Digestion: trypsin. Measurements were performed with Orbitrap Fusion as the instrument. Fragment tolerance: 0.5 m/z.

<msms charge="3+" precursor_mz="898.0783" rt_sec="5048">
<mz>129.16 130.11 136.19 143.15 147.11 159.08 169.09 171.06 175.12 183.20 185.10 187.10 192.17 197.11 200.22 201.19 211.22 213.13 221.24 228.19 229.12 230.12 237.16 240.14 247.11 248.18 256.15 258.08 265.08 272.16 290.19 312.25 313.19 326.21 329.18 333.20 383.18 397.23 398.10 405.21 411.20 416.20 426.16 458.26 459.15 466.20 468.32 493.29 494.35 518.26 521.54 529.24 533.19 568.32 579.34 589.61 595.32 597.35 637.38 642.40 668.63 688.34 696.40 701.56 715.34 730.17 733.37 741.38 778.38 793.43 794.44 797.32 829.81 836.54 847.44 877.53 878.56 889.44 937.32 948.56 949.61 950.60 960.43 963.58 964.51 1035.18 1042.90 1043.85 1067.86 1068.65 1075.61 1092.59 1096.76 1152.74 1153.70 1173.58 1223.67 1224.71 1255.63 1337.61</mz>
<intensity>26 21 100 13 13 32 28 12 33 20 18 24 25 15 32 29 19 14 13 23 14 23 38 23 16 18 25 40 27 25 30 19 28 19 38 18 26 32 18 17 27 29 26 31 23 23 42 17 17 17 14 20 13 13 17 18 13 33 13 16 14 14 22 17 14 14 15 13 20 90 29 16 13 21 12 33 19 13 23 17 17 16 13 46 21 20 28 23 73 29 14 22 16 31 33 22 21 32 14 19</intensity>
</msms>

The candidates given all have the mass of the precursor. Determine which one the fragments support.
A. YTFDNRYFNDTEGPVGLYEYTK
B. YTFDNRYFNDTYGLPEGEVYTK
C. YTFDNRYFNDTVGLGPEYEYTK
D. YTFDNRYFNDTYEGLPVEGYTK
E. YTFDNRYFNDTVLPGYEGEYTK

It's D: YTFDNRYFNDTYEGLPVEGYTK. b and y ions matched: 10 for A, 15 for B, 12 for C, 17 for D and 13 for E.

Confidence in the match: 99%
Fragment annotation:
147.11,y1
248.18,y2
411.20,y3
468.32,y4
597.35,y5
696.40,y6
793.43,y7
397.23,y7++
963.58,y9
1092.59,y10
1255.63,y11
948.56,y16++
265.08,b2
797.32,b6
960.43,b7
129.16,y1-H2O
579.34,y5-H2O
247.11,b2-H2O
237.16,a2
136.19,Y immonium
794.44,y7 isotope
964.51,y9 isotope